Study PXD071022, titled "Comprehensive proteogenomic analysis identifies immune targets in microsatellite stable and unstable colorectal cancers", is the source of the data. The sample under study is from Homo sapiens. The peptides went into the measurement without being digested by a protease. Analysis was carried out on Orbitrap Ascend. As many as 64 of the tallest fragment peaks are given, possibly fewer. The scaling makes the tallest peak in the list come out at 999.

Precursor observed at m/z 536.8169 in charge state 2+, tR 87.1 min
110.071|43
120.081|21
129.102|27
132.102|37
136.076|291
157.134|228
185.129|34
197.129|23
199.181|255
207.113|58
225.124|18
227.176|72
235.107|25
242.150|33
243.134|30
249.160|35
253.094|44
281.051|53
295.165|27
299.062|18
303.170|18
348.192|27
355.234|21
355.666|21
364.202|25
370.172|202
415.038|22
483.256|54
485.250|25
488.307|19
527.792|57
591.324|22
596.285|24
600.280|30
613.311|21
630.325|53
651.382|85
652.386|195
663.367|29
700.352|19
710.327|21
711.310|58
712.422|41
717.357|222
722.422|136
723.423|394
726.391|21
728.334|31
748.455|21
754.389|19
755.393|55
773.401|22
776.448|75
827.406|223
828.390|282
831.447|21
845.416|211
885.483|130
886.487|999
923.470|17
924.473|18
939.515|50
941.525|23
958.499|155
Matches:
* KILDLETQL | 90%
Modified residues: none | Monoisotopic mass: 1071.6176 Da | Precursor mass error: +1.6 ppm | Share of listed intensity explained: 4% | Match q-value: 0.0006
Matched peaks:
132.102,y1
831.447,y7
712.422,b6
941.525,b8
242.150,y2-H2O
243.134,y2-NH3
700.352,y6-H2O
Apparently also in the isolation window: ALYASRLYL, charge 2, m/z 535.31; its peaks: b2 185.129, y2 295.165, b3 348.192, y5 651.382, y6 722.422, y7 885.483